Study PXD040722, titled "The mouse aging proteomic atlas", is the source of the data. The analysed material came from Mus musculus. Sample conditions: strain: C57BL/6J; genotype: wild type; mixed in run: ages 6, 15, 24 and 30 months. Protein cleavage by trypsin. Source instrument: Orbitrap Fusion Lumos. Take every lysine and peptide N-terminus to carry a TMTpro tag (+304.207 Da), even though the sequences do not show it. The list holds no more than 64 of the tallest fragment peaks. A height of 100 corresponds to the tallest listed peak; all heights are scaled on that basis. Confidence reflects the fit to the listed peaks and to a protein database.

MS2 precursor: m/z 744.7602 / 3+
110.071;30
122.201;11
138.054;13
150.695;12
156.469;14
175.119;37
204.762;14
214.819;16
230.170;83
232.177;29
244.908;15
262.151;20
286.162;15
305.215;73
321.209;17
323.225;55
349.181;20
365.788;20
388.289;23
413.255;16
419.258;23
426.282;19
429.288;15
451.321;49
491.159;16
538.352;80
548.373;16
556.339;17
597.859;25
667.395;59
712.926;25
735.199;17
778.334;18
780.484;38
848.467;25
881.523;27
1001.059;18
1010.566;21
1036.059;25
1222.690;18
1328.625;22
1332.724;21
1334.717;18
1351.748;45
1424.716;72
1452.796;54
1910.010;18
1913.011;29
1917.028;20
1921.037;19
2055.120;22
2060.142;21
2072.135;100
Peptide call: NKENQETLESK (almost certain)
Intensity explained: 33% | Bond coverage: 8 of 10 | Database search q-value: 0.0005 | Protein: STE20-like serine/threonine-protein kinase (Slk, O54988) | Position in protein: 470-480 | Protein's organism: Mus musculus | Observed mass: 2231.259 Da
Peaks accounted for:
110.071;30 unknown
122.201;11 unknown
138.054;13 unknown
150.695;12 unknown
156.469;14 unknown
175.119;37 unknown
204.762;14 unknown
214.819;16 unknown
230.170;83 unknown
232.177;29 unknown
244.908;15 unknown
262.151;20 unknown
286.162;15 unknown
305.215;73 cleaved tag
321.209;17 unknown
323.225;55 unknown
349.181;20 unknown
365.788;20 unknown
388.289;23 unknown
413.255;16 unknown
419.258;23 b1
426.282;19 b2 2+
429.288;15 unknown
451.321;49 y1
491.159;16 unknown
538.352;80 y2
548.373;16 unknown
556.339;17 unknown
597.859;25 unknown
667.395;59 y3
712.926;25 unknown
735.199;17 unknown
778.334;18 unknown
780.484;38 y4
848.467;25 unknown
881.523;27 y5
1001.059;18 unknown
1010.566;21 y6
1036.059;25 unknown
1222.690;18 unknown
1328.625;22 unknown
1332.724;21 unknown
1334.717;18 b6-NH3
1351.748;45 b6
1424.716;72 unknown
1452.796;54 b7
1910.010;18 unknown
1913.011;29 unknown
1917.028;20 unknown
1921.037;19 unknown
2055.120;22 unknown
2060.142;21 unknown
2072.135;100 unknown